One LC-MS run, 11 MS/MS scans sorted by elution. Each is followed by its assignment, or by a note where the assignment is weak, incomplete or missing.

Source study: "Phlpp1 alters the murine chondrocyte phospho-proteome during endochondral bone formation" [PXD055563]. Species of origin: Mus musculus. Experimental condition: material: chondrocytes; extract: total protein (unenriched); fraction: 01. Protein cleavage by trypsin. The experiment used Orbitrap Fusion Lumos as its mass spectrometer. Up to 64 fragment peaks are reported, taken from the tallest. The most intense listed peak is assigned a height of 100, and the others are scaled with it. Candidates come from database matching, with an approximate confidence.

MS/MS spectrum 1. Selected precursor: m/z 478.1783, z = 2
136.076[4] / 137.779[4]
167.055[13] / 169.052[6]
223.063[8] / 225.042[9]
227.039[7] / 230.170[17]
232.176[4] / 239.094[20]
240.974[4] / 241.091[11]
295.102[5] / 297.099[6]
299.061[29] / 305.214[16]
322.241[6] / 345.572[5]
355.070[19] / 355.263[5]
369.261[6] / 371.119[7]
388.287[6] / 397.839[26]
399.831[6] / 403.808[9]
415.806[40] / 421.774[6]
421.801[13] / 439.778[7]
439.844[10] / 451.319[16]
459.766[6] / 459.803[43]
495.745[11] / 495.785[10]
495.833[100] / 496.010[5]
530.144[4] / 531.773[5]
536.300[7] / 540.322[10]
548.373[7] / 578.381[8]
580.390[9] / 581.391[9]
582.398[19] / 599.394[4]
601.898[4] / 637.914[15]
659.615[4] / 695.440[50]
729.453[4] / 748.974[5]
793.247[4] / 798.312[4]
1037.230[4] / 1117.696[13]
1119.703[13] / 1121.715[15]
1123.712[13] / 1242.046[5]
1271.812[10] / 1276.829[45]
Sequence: no peptide assigned

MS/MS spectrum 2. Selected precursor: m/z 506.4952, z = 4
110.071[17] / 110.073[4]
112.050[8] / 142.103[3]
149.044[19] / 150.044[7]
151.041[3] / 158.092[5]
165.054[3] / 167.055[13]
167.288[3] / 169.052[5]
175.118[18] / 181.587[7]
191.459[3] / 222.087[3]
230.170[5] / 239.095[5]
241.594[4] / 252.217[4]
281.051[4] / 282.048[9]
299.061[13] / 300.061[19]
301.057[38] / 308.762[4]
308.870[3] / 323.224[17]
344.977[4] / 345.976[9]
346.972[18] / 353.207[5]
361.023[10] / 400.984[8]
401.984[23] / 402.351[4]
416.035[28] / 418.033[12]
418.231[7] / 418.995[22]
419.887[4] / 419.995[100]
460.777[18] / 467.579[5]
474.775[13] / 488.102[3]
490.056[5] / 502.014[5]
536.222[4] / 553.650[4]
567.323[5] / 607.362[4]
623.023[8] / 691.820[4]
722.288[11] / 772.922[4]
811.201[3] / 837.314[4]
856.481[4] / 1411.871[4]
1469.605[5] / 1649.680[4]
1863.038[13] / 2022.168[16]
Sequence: [TMTpro]-RAESSLHTDGENSC[Carbamidomethyl]R
Estimated confidence: good
Error: +0.4 ppm
Intensity explained: 12%
Species: Mus musculus
Order not shown by the fragments: R1-S5, H7-T8, G10-E11, N12-C14
Annotation:
  110.071 Imm-H
  158.092 y1-NH3
  175.118 y1
  418.231 b5^2
  474.775 b6^2
  536.222 y4
  722.288 y6
  837.314 y7

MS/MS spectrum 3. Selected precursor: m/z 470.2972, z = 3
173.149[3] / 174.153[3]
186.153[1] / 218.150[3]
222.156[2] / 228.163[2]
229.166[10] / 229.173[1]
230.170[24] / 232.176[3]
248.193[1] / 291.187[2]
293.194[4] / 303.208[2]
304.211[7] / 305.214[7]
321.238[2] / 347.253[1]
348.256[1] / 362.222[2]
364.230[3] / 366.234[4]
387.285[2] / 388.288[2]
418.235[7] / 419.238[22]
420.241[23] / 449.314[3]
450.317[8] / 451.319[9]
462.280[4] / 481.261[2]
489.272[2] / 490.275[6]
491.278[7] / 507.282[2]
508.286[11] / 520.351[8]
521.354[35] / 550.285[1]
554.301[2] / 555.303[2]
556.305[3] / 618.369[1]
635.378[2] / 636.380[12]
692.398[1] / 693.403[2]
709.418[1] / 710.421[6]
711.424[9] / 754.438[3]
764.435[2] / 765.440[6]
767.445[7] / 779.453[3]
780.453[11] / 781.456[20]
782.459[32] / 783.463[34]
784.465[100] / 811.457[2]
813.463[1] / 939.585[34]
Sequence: no reliable match

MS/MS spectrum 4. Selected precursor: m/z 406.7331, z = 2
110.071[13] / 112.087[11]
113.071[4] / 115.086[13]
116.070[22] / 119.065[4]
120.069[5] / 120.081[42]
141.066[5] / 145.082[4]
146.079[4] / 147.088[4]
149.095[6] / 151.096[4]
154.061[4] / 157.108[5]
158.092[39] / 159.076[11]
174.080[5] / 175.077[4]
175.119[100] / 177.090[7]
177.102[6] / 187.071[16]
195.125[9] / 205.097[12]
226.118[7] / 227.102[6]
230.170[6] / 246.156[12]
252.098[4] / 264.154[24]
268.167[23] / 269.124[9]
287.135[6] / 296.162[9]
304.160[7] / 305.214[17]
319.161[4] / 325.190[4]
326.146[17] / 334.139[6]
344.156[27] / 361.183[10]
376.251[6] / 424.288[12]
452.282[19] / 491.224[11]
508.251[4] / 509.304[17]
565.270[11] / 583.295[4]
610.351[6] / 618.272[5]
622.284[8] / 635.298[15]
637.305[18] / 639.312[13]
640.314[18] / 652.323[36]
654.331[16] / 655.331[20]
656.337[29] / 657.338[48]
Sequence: unknown

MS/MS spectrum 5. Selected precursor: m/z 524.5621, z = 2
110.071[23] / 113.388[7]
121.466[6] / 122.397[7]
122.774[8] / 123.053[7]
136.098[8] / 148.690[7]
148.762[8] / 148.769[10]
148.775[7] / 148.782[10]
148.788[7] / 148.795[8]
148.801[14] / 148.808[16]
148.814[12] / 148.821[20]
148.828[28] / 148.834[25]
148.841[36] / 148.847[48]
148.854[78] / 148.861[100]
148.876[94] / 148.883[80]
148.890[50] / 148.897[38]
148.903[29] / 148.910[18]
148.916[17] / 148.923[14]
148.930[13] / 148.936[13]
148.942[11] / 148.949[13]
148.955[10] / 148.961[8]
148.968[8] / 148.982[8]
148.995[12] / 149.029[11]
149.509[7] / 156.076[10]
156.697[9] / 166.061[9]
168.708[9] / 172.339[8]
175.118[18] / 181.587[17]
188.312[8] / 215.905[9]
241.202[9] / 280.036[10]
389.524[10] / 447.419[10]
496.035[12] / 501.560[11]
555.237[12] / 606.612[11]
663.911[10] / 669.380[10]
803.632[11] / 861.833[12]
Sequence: no peptide assigned

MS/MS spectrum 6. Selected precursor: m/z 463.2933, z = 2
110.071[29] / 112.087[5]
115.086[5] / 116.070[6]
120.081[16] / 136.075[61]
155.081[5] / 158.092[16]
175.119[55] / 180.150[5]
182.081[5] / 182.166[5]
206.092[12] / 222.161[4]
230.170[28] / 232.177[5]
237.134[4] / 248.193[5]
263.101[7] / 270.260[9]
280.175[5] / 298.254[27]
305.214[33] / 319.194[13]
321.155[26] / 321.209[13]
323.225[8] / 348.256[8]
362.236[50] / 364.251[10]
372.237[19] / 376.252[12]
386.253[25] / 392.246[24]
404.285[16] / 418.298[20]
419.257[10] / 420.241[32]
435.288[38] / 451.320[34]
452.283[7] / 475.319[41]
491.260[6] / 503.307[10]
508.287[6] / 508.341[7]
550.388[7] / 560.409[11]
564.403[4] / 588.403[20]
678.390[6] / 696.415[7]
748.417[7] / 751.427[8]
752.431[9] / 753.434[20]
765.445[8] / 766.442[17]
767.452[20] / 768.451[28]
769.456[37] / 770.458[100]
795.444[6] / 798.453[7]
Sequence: unidentified

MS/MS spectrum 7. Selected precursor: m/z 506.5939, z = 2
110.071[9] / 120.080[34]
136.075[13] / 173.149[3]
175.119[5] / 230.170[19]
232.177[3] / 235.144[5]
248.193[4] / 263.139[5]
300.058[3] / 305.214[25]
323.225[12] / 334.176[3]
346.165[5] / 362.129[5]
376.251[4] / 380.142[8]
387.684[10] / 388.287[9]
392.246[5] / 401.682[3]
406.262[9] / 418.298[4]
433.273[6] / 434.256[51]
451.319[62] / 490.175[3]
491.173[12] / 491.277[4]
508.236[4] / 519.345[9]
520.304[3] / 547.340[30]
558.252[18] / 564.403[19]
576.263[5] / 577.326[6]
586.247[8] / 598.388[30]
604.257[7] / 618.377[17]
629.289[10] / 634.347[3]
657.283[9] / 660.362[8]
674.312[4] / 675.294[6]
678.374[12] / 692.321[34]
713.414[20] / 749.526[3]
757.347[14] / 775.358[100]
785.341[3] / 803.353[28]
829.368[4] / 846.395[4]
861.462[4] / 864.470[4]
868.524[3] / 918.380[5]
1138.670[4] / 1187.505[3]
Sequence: unassigned

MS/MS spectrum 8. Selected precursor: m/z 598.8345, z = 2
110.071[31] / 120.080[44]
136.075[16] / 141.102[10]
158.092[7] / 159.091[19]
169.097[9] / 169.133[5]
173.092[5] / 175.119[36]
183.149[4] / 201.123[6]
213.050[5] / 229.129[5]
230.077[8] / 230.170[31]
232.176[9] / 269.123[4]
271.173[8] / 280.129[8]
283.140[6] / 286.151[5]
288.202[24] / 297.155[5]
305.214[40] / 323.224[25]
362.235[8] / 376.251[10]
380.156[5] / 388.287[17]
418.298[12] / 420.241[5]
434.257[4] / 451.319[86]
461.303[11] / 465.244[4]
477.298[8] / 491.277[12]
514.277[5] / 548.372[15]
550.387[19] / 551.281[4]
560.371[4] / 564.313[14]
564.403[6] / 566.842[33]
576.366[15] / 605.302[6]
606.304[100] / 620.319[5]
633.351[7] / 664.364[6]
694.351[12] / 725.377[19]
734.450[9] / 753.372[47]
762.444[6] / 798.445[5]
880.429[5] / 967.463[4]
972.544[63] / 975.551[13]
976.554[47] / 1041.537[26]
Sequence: unknown

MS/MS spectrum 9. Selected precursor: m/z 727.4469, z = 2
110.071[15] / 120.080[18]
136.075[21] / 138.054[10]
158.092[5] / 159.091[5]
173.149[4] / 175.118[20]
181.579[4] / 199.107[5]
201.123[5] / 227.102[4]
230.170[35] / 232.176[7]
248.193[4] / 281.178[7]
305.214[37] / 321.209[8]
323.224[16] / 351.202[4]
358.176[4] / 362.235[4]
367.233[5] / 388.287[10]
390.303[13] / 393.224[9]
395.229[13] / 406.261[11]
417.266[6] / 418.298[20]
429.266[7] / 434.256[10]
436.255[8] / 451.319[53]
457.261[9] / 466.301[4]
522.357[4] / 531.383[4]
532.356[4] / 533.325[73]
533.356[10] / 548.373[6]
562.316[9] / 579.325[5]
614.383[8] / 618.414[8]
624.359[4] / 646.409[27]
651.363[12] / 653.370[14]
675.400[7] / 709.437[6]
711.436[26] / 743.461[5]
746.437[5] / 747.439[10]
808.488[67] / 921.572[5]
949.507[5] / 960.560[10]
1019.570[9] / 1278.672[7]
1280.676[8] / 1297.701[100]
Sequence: [TMTpro]-LDLPPYK[TMTpro]
Estimated confidence: good
Error: -3.1 ppm
Intensity explained: 43%
Order not shown by the fragments: none
Annotation:
  136.075 Imm-Y
  305.214 tag ion
  358.176 internal-PPY
  390.303 a1
  418.298 b1
  451.319 y1
  533.325 b2
  614.383 y2
  618.414 a3
  646.409 b3
  711.436 y3
  743.461 b4
  808.488 y4
  921.572 y5
  1019.570 y6-NH3

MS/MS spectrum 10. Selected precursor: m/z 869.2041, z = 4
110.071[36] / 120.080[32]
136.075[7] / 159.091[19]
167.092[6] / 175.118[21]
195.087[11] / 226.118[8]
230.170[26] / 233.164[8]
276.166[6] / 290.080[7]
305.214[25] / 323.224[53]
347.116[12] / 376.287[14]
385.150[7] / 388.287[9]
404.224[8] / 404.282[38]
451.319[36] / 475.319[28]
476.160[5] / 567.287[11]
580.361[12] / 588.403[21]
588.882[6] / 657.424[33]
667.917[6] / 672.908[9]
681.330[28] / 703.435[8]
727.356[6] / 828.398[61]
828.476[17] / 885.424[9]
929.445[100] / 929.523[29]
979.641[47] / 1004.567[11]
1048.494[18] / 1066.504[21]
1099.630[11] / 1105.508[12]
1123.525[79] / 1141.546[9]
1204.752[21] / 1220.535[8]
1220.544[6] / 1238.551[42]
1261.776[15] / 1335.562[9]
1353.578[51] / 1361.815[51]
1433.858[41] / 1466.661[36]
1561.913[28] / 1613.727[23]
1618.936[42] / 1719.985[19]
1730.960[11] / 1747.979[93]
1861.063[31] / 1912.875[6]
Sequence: not identified

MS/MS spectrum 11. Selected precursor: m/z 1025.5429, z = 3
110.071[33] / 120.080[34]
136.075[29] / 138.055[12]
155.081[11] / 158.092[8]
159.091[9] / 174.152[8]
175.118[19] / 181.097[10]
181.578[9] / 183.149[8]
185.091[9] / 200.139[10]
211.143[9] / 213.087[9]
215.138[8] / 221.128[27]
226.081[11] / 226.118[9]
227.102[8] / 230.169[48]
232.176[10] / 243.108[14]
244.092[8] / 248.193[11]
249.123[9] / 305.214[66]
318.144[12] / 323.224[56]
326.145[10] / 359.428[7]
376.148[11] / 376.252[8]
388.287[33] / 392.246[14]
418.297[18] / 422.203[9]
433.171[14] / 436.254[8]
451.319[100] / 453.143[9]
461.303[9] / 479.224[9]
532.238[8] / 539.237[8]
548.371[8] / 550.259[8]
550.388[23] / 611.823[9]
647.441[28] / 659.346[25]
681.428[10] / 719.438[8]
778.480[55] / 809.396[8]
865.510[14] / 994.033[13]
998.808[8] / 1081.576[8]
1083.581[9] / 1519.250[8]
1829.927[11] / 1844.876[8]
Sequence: no confident match